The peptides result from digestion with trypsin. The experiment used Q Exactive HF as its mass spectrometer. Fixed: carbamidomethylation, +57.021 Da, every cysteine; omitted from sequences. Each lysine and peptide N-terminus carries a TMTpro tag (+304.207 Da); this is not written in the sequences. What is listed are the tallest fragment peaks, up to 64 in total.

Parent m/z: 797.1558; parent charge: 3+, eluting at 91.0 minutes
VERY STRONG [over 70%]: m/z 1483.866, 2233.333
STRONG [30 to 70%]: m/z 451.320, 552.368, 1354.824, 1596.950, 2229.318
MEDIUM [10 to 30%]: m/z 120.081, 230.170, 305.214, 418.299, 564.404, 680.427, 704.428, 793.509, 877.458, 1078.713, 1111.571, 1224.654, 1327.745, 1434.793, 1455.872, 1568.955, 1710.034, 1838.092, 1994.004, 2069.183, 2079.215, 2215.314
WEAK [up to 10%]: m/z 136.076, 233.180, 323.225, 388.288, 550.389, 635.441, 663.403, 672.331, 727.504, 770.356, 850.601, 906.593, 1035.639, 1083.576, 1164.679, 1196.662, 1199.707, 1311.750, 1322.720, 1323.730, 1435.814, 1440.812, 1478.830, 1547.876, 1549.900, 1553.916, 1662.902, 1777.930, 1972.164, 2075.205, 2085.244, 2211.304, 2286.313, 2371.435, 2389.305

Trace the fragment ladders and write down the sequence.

In neutral form, the 3+ precursor at m/z 797.1558 has a mass of 2388.446 Da.

Take water plus a proton (19.018) as the start and read the y series from the C-terminus:
y1 451.320: +432.302 = K(+304.21)
y2 552.368: +101.048 = T
y3 680.427: +128.059 = Q
y4 793.509: +113.082 = L/I
y5 906.593: +113.084 = L/I
y6 1035.639: +129.046 = E
y7 1164.679: +129.040 = E
y8 1311.750: +147.071 = F
y? 1972.164: +660.414 = a gap that this step does not resolve
MH+ minus the last y ion: 417.29 = L/I with the terminal +304.21

b series, N-terminal end first, starting from the mass of a proton (1.007):
b1 418.299: +417.292 = L/I with the terminal +304.21
b2 850.601: +432.302 = K(+304.21)
b4 1078.713: +228.112 = a gap consistent with D + L/I, or E + V, or M + P
b6 1354.824: +276.111 = a gap consistent with E + F
b7 1483.866: +129.042 = E
b8 1596.950: +113.084 = L/I
b9 1710.034: +113.084 = L/I
b10 1838.092: +128.058 = Q
The last b ion falls 533.35 short of MH+ minus water, which corresponds to a gap consistent with K(+304.21) + T

So far the sequence reads LK<gap 228.112>FEELLQTK, with masses in place of the unread parts. Mass does not tell L from I, so L stands for either.

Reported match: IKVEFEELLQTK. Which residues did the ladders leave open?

228.112 Da is VE, whose residues add up to 228.111.
Peptide mass: 2388.445 Da (calculated).

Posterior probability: 99%
Peaks accounted for: 120.081 (Imm-F) | 305.214 (intact tag) | 418.299 (b1) | 451.320 (y1) | 552.368 (y2) | 663.403 (y3-NH3) | 680.427 (y3) | 793.509 (y4) | 850.601 (b2) | 906.593 (y5) | 1035.639 (y6) | 1078.713 (b4) | 1164.679 (y7) | 1311.750 (y8) | 1354.824 (b6) | 1455.872 (a7) | 1483.866 (b7) | 1568.955 (a8) | 1596.950 (b8) | 1710.034 (b9) | 1838.092 (b10) | 1972.164 (y11)